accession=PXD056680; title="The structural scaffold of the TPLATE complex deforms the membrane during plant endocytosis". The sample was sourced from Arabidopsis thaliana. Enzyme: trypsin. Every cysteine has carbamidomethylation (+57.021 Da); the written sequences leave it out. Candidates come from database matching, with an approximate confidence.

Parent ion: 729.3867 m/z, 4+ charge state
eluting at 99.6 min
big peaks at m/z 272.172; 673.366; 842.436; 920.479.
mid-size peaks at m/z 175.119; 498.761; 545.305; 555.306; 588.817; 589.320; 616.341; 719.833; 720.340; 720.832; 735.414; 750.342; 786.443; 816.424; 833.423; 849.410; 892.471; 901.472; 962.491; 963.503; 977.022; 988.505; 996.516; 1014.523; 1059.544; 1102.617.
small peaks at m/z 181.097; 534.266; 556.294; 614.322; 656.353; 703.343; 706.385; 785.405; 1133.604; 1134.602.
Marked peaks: 272.172 is y2 | 673.366 is y12 2+ | 920.479 is b18 2+ | 842.436 is b16 2+ | 750.342 is y6 | 849.410 is y7 | 977.022 is b19 2+ | 962.491 is y8 | 175.119 is y1 | 616.341 is y11 2+ | 833.423 is b16-H2O 2+ | 706.385 is b13 2+ | 785.405 is b15 2+ | 534.266 is y4
Candidates, best first:
1. M[+15.9949]VAHPLQPHLVATGTNVGIIVSEFDPR - strong, 85%
2. something unlisted - very weak, 15%
Molecular formula: C130H208N36O38S | Explained intensity: 52%
Probably mixed in: IPSAVGYQPTLASDLGALQER/3 at m/z 729.39, with 545.305 is y4 | 786.443 is y7 | 816.424 is b8 | 901.472 is y8 | 988.505 is y9 | 1014.523 is b10 | 1059.544 is y10